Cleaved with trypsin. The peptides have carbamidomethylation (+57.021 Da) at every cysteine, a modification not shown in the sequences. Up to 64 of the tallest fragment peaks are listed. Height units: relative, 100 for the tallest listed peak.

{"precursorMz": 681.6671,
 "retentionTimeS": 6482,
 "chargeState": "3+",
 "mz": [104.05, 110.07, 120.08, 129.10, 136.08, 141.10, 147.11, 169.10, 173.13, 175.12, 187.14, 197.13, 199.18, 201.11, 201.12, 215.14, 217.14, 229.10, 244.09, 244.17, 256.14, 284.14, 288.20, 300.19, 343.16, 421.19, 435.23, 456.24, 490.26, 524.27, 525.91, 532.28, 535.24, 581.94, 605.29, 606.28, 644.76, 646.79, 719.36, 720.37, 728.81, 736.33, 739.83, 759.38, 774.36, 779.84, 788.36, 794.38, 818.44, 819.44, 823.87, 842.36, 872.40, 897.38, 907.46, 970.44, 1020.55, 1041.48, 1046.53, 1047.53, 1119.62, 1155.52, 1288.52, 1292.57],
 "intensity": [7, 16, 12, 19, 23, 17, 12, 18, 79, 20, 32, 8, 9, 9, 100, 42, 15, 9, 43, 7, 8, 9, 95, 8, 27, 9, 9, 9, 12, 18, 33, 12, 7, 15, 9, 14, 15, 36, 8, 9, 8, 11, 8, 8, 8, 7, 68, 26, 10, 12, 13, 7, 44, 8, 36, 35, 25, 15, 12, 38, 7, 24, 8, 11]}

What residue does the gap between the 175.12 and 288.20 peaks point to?
The spacing comes out at 113.08. That corresponds to leucine or isoleucine (L/I), residue mass 113.08.

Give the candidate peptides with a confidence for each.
{"SLVPAPWHNAPHMDSDLR": "firm"}

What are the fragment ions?
175.12	y1
288.20	y2
490.26	y4
605.29	y5
736.33	y6
970.44	y8
1041.48	y9
1155.52	y10
1292.57	y11
646.79	y11^2+
739.83	y12^2+
788.36	y13^2+
823.87	y14^2+
872.40	y15^2+
581.94	y15^3+
201.12	b2
300.19	b3
779.84	y13-NH3^2+
173.13	a2
141.10	int(PA-CO)
169.10	int(PA)
197.13	int(VP)
256.14	int(PW-CO)
284.14	int(PW)
421.19	int(PWH)
535.24	int(PWHN)
606.28	int(PWHNA)
104.05	Imm-M
110.07	Imm-H